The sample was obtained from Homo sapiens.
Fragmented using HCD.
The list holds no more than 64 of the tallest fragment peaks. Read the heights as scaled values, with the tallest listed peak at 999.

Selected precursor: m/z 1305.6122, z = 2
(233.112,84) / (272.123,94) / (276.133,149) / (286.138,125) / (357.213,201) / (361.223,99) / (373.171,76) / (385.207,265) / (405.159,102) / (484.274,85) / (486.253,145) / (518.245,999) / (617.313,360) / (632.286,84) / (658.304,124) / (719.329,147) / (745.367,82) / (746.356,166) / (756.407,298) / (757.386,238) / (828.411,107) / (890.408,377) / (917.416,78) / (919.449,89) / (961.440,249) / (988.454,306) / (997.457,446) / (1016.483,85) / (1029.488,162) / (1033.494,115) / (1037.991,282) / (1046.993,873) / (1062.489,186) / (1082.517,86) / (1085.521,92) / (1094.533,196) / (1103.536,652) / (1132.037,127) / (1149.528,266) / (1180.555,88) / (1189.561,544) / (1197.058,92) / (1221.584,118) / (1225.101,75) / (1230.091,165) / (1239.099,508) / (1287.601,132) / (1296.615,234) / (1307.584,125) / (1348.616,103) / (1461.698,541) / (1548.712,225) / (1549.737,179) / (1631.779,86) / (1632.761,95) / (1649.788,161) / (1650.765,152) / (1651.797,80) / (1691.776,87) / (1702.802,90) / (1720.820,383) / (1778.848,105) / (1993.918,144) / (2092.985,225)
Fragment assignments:
y2+	233.112
y4+	405.159
y5+	518.245
y6+	617.313
y7+	746.356
y9+	890.408
y10+	961.440
y11+	1062.489
y12+	1149.528
y16+	1691.776
b3+	276.133
b7+	719.329
b9+	919.449
b10+	1082.517
b12+	1348.616
b13+	1461.698
b14+	1548.712
b15+	1649.788
b16+	1720.820
b19+	1993.918
b19++	997.457
b20+	2092.985
b20++	1046.993
b21++	1103.536
b22++	1132.037
b23++	1189.561
b24++	1239.099
b15-H2O+	1631.779
b15-NH3+	1632.761
b16-H2O+	1702.802
b19-H2O++	988.454
b20-H2O++	1037.991
b21-H2O++	1094.533
b23-H2O++	1180.555
b24-H2O++	1230.091
p-H2O++	1296.615
int GDV	272.123
int IGD	286.138
int GSEV	373.171
int VIGD	385.207
Interpretation: AFGINTDSLYHELSTAGSEVIGDVD
Certainty: confident, 99%
Calculated mass: 2609.2133 Da
Share of listed intensity explained: 77%
Bonds covered: 16 of 24
Protein match: C-Jun-amino-terminal kinase-interacting protein 3 (MAPK8IP3, Q9UPT6)
Protein's organism: Homo sapiens
Measured neutral mass: 2609.210 Da